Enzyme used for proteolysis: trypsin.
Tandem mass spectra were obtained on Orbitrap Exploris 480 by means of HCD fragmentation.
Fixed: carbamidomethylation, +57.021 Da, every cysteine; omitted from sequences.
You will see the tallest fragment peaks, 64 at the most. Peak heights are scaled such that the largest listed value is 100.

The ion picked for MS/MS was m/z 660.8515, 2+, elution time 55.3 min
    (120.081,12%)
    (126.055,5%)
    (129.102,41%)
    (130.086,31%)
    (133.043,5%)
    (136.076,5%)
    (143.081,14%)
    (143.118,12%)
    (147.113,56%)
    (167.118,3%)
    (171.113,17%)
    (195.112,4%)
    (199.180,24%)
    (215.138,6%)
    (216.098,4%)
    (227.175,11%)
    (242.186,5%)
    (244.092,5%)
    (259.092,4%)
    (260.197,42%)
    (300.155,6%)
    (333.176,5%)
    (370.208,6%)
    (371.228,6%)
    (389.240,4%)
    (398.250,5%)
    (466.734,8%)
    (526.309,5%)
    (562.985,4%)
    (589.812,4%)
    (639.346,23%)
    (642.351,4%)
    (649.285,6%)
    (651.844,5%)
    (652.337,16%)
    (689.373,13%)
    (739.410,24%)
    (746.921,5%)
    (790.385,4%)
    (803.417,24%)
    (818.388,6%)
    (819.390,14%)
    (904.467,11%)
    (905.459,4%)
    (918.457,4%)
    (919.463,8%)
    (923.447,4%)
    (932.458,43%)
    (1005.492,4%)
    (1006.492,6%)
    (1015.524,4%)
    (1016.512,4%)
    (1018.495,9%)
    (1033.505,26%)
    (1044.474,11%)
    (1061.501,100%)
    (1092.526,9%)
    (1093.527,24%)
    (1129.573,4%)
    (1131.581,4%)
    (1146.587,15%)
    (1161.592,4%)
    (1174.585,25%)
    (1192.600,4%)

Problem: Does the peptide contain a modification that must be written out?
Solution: Yes, it carries carbamylation on the N-terminus.

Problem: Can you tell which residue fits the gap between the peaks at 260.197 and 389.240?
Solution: The step is 129.043; glutamate (E) has residue mass 129.043 and matches it.

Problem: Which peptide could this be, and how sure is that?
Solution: [+43.0058]-VVRQYNEELK
ID confidence: fairly confident, 90%
Other candidates: -

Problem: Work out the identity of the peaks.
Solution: y1-H2O+ 129.102, y1-NH3+ 130.086, imm(Y) 136.076, b1+ 143.081, y1+ 147.113, internal NE-CO 216.098, y2-H2O+ 242.186, internal NE 244.092, internal EE 259.092, y2+ 260.197, y3-H2O+ 371.228, y3+ 389.240, b3+ 398.250, b7++ 466.734, b4+ 526.309, y9++ 589.812, p-H2O++ 651.844, p-NH3++ 652.337, b5+ 689.373, b6+ 803.417, a7+ 904.467, y7+ 923.447, b7+ 932.458, a8+ 1033.505, b8-NH3+ 1044.474, b8+ 1061.501, a9+ 1146.587, y9-NH3+ 1161.592, b9+ 1174.585

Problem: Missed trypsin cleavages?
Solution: 1 left uncut: after R3.

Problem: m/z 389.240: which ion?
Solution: The ion y3+ gives the peak at m/z 389.240; it corresponds to the last 3 residues (ELK), charge 1+.

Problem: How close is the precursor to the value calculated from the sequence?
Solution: With a calculated m/z of 660.8490, the error comes to +3.8 ppm.